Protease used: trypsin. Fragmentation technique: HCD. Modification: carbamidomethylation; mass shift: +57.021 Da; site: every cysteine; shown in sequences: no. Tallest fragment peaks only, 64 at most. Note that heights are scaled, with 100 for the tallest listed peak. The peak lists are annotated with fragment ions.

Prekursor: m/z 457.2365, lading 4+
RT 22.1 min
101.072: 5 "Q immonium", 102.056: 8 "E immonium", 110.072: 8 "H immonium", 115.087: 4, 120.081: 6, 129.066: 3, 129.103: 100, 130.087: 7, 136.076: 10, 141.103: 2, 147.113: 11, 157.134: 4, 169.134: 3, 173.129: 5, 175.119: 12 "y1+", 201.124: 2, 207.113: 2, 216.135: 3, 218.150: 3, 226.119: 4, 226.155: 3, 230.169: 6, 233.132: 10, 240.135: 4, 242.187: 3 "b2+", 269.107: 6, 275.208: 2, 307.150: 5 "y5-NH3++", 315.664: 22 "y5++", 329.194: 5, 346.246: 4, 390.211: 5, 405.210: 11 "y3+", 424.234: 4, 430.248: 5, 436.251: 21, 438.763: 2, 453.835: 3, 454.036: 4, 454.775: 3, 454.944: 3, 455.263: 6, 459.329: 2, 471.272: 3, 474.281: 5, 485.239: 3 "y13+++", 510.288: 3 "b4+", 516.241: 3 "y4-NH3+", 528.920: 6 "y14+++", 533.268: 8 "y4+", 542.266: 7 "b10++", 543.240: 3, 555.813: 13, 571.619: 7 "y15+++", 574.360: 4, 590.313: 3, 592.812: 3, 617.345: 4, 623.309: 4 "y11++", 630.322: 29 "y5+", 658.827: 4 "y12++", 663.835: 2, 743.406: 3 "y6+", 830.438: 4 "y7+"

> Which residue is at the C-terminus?
It is arginine (R).

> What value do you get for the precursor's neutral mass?
The value is 1824.917 Da, the product of (m/z − 1.00728) and 4.

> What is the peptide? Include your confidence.
LKMHADGDKSLPQTER
P(correct): 0.99

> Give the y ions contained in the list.
y1, y3, y4, y5, y6, y7, y11, y12, y13, y14 and y15.